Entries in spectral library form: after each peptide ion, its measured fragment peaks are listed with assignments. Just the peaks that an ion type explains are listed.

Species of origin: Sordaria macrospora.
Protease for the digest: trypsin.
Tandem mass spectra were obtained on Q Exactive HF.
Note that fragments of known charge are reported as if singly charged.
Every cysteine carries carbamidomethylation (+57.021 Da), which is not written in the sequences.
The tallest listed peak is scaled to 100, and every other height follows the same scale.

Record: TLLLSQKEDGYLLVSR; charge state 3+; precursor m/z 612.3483
136.076 33 immonium Y
175.120 17 y1
187.144 100 a2
199.180 21 internal LL-CO
215.139 52 b2
227.175 13 internal LL
262.151 12 y2
328.224 13 b3
361.220 26 y3
474.303 38 y4
587.390 16 y5
802.446 9 y14-NH3^2
807.473 18 y7
922.503 21 y8
1051.540 44 y9
1179.632 42 y10
1290.671 11 y11-NH3
1394.730 35 y12
1507.810 43 y13
1620.894 64 y14
Estimated confidence: 99%

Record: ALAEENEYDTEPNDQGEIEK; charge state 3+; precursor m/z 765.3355
185.128 7 b2
256.165 3 b3
258.144 3 y2-H2O
276.155 3 y2
327.130 5 internal PND
389.240 3 y3
575.305 9 y5
611.267 2 b6-NH3
641.251 5 internal PNDQGE
686.337 4 y6-NH3
703.367 6 y6
740.306 3 b7-NH3
757.337 7 b7
818.388 9 y7
932.434 12 y8
1011.464 5 y9-H2O
1012.462 5 y9-NH3
1029.485 100 y9
1035.418 3 b9
1118.465 3 b10-H2O
Estimated confidence: 99%